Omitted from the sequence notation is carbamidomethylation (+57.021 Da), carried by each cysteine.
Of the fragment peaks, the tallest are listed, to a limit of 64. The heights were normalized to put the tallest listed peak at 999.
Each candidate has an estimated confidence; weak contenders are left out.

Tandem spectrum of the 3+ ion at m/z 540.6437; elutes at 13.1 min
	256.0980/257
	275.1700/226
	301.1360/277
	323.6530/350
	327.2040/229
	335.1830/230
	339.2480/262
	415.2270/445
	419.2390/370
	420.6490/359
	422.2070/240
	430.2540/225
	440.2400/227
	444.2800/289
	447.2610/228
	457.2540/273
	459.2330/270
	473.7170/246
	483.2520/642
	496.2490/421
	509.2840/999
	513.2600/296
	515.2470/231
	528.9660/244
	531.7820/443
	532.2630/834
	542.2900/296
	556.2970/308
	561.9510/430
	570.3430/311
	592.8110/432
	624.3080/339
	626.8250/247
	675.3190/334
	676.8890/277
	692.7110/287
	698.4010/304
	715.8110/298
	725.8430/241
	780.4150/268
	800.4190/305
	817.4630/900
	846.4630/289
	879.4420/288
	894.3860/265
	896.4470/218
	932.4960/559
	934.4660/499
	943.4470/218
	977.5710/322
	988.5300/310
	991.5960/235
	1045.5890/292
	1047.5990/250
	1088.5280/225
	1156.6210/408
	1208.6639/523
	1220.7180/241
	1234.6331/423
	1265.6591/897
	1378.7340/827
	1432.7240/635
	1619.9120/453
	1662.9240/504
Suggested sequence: KILGYINTGKQEGAK [90%]
PTMs: none; Chemical formula: C72H122N20O22; Precursor error: +3.1 ppm; Intensity explained: 18%; Cleavages seen: 5 of 14; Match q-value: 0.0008; Protein's organism: Homo sapiens
Ion assignments: 275.1700 y3, 515.2470 y5-NH3, 532.2630 y5, 800.4190 y8-H2O, 932.4960 y9, 1265.6591 y12, 1378.7340 y13, 1619.9120 precursor

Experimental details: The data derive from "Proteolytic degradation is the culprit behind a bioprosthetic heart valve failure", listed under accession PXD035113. The sample material stems from Homo sapiens. The proteins were cleaved with trypsin. Analysis was carried out on maXis.